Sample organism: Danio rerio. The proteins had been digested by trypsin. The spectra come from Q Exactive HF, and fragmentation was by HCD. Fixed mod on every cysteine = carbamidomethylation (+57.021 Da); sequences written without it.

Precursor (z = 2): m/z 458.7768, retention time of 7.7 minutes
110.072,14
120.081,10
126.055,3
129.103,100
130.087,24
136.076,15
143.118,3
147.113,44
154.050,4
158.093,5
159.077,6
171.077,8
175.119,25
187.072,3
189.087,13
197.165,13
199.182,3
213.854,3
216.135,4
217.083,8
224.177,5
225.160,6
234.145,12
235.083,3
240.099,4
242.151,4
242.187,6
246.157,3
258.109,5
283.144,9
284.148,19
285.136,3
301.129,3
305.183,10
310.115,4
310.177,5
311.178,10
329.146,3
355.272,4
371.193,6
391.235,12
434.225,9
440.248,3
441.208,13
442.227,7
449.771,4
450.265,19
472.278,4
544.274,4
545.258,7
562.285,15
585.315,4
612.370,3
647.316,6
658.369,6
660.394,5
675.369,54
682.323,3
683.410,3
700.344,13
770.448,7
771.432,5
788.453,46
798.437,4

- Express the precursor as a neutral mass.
  915.539 Da, i.e. (m/z − 1.00728) × 2.

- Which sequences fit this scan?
  KLIQEASK - very high

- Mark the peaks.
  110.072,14 [n/a]
120.081,10 [n/a]
126.055,3 [n/a]
129.103,100 [y1-18]
130.087,24 [y1-17]
136.076,15 [n/a]
143.118,3 [n/a]
147.113,44 [y1]
154.050,4 [n/a]
158.093,5 [n/a]
159.077,6 [internal AS]
171.077,8 [n/a]
175.119,25 [n/a]
187.072,3 [n/a]
189.087,13 [n/a]
197.165,13 [n/a]
199.182,3 [n/a]
213.854,3 [n/a]
216.135,4 [y2-18]
217.083,8 [n/a]
224.177,5 [b2-18]
225.160,6 [b2-17]
234.145,12 [y2]
235.083,3 [n/a]
240.099,4 [internal QE-18]
242.151,4 [internal IQ]
242.187,6 [b2]
246.157,3 [n/a]
258.109,5 [internal QE]
283.144,9 [n/a]
284.148,19 [n/a]
285.136,3 [n/a]
301.129,3 [n/a]
305.183,10 [y3]
310.115,4 [n/a]
310.177,5 [n/a]
311.178,10 [n/a]
329.146,3 [internal QEA]
355.272,4 [b3]
371.193,6 [internal IQE]
391.235,12 [n/a]
434.225,9 [y4]
440.248,3 [n/a]
441.208,13 [n/a]
442.227,7 [internal IQEA]
449.771,4 [p-18^2+]
450.265,19 [p-17^2+]
472.278,4 [n/a]
544.274,4 [y5-18]
545.258,7 [y5-17]
562.285,15 [y5]
585.315,4 [n/a]
612.370,3 [b5]
647.316,6 [n/a]
658.369,6 [n/a]
660.394,5 [n/a]
675.369,54 [y6]
682.323,3 [n/a]
683.410,3 [b6]
700.344,13 [n/a]
770.448,7 [b7]
771.432,5 [y7-17]
788.453,46 [y7]
798.437,4 [n/a]

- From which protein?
  Family with sequence similarity 83 member Fb (fam83fb, A0A0R4IIC5), residues 148 to 155.

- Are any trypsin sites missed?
  Total missed: 1 (after K1).